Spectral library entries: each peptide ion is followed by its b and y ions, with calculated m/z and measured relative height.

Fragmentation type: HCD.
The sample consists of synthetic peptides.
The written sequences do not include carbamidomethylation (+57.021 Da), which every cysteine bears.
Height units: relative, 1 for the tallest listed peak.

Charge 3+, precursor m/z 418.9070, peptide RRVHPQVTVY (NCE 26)
-----
182.081=0.59 = y1+
275.172=0.02 = b4++
281.150=0.08 = y2+
387.728=0.15 = b6++
437.262=0.18 = b7++
487.786=0.94 = b8++
537.320=1.00 = b9++
549.337=0.02 = b4+
-----

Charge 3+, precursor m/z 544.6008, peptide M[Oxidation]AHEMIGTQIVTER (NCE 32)
-----
175.119=0.25 = y1+
304.162=0.11 = y2+
405.209=0.60 = y3+
444.191=0.11 = b8++
504.278=1.00 = y4+
616.222=0.27 = b5+
617.362=0.67 = y5+
729.306=0.12 = b6+
745.420=0.14 = y6+
786.327=0.18 = b7+
1015.434=0.18 = b9+
-----

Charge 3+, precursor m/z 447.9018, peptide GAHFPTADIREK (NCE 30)
-----
129.066=0.04 = b2+
147.113=0.21 = y1+
266.125=0.74 = b3+
273.174=1.00 = y4++
330.687=0.10 = y5++
366.206=0.12 = y6++
413.193=0.44 = b4+
416.730=0.07 = y7++
432.257=0.16 = y3+
465.256=0.55 = y8++
538.790=0.33 = y9++
545.341=0.43 = y4+
607.320=0.08 = y10++
611.294=0.14 = b6+
660.367=0.42 = y5+
731.405=0.35 = y6+
797.358=0.14 = b8+
832.452=0.19 = y7+
929.505=0.15 = y8+
-----

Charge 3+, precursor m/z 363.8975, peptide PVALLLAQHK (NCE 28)
-----
147.113=0.08 = y1+
197.128=0.20 = b2+
242.137=0.10 = y4++
268.166=0.64 = b3+
284.172=0.37 = y2+
298.679=0.18 = y5++
355.221=0.07 = y6++
381.250=0.94 = b4+
411.763=0.05 = y7++
412.230=0.11 = y3+
447.282=0.11 = y8++
483.267=1.00 = y4+
494.334=0.41 = b5+
496.816=0.07 = y9++
596.352=0.51 = y5+
607.418=0.05 = b6+
709.436=0.18 = y6+
822.520=0.05 = y7+
-----

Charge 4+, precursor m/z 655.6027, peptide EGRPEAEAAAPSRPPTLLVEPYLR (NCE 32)
-----
175.119=0.04 = y1+
274.663=0.03 = y4++
288.203=0.01 = y2+
320.656=0.01 = b6++
343.172=0.02 = b3+
385.177=0.05 = b7++
420.696=0.16 = b8++
440.225=0.01 = b4+
445.261=0.01 = y7++
451.266=0.02 = y3+
456.215=0.10 = b9++
491.733=0.03 = b10++
546.651=0.01 = y14+++
548.319=0.25 = y4+
569.268=0.02 = b5+
640.305=0.05 = b6+
649.379=0.02 = y11++
661.826=0.01 = b13++
677.362=0.11 = y5+
727.430=0.01 = y12++
769.348=0.16 = b7+
770.946=0.03 = y13++
776.430=0.11 = y6+
809.403=0.04 = b16++
819.472=1.00 = y14++
840.385=0.19 = b8+
854.991=0.20 = y15++
865.945=0.10 = b17++
889.514=0.03 = y7+
890.509=0.14 = y16++
911.422=0.15 = b9+
922.487=0.09 = b18++
926.028=0.04 = y17++
972.021=0.02 = b19++
982.459=0.06 = b10+
1002.598=0.01 = y8+
1036.542=0.01 = b20++
1297.751=0.04 = y11+
-----

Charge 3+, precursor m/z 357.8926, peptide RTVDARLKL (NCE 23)
-----
132.102=0.09 = y1+
258.156=0.02 = b2+
260.197=0.01 = y2+
300.713=1.00 = y5++
350.198=0.05 = b6++
357.224=0.03 = b3+
358.227=0.71 = y6++
373.281=0.01 = y3+
406.741=0.04 = b7++
407.761=0.01 = y7++
458.285=0.01 = y8++
470.788=0.31 = b8++
472.251=0.80 = b4+
529.382=0.01 = y4+
543.289=0.01 = b5+
600.419=0.01 = y5+
715.446=0.01 = y6+
814.515=0.01 = y7+
915.562=0.01 = y8+
-----

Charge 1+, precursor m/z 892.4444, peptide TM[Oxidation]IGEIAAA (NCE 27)
-----
232.129=0.02 = y3+
249.090=0.57 = b2+
345.213=0.03 = y4+
362.174=0.42 = b3+
419.196=0.20 = b4+
531.277=0.04 = y6+
548.238=1.00 = b5+
644.361=0.18 = y7+
661.323=0.60 = b6+
732.360=0.54 = b7+
803.397=0.38 = b8+
-----

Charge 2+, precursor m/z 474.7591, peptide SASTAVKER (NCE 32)
-----
159.076=0.58 = b2+
175.119=0.54 = y1+
246.108=0.18 = b3+
266.166=0.07 = y4++
301.685=0.18 = y5++
304.162=0.12 = y2+
352.208=0.17 = y6++
395.725=0.55 = y7++
431.243=0.18 = y8++
432.257=0.40 = y3+
531.325=0.64 = y4+
602.362=0.75 = y5+
703.410=0.58 = y6+
790.442=1.00 = y7+
-----

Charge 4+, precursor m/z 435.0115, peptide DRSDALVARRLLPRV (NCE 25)
-----
118.086=0.01 = y1+
237.601=0.01 = b4++
272.135=0.01 = b2+
327.554=0.01 = y8+++
329.661=0.01 = b6++
359.167=0.02 = b3+
360.577=0.02 = y9+++
371.240=0.05 = y3+
377.258=0.01 = y6++
380.879=0.10 = b10+++
418.574=0.02 = b11+++
421.951=1.00 = y11+++
456.269=0.03 = b12+++
460.293=0.02 = y12+++
474.194=0.35 = b4+
489.304=0.15 = y13+++
490.827=0.02 = y8++
540.362=0.02 = y9++
545.231=0.15 = b5+
597.408=0.03 = y5+
658.315=0.06 = b6+
-----